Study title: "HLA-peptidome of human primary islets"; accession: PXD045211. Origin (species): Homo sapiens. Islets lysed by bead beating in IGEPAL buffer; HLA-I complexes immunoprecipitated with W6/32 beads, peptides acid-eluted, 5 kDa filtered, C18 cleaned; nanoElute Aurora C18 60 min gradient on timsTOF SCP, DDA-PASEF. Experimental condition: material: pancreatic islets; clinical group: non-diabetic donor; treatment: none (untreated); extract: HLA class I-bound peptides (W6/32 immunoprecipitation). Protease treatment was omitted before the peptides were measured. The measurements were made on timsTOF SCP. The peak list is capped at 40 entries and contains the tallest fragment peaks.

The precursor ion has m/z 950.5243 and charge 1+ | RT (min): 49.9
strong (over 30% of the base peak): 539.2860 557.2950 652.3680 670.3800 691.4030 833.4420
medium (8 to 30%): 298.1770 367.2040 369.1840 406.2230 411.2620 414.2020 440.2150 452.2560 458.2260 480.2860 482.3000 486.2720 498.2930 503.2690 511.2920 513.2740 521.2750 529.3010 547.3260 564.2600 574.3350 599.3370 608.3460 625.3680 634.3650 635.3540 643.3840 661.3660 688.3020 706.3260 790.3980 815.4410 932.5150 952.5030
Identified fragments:
691.40 y6
458.23 b5
557.30 b6
670.38 b7
833.44 b8
440.22 b5-H2O
539.29 b6-H2O
652.37 b7-H2O
529.30 a6
932.52 prec-H2O
298.18 internal PTV
411.26 internal PTVL
Best match: ATSPTVLYV (near certain)
Modifications: none | Theoretical neutral mass: 949.5120 Da | Precursor error: +5.2 ppm | Species: Homo sapiens | Measured neutral mass: 949.517 Da | Order taken from the database: A1-S3, P4-T5